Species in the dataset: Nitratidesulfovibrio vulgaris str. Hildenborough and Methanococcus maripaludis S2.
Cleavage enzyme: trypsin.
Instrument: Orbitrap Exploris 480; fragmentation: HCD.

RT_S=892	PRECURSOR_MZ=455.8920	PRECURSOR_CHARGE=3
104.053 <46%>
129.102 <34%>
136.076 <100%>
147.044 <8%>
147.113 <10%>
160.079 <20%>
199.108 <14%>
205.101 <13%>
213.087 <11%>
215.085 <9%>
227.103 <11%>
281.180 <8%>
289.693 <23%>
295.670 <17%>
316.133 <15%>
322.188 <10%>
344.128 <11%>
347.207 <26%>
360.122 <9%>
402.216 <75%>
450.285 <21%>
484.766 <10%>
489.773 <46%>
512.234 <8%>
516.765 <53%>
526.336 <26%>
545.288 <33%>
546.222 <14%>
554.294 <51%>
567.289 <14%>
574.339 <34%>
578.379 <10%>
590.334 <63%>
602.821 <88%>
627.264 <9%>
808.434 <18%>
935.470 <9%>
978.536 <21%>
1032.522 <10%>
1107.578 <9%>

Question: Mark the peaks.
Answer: 104.05 imm(M) | 129.10 y1-18 | 147.11 y1 | 205.10 a2 | 215.09 b2-18 | 295.67 y5(2+) | 316.13 b3-18 | 344.13 internal PDM | 402.22 y7-17(2+) | 484.77 y9-64(2+) | 516.77 y9(2+) | 526.34 y5-64 | 546.22 b5 | 567.29 y10(2+) | 590.33 y5 | 935.47 y8 | 1032.52 y9

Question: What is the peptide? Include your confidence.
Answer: MTTPDMVPAM(ox)KK [very high, 98%]
Apparently also in the isolation window: YPEGIDDKKFR (3+, m/z 456.57): 322.19 y2 | 450.29 y3 | 578.38 y4 | 808.43 y6 | 978.54 y8 | 1107.58 y9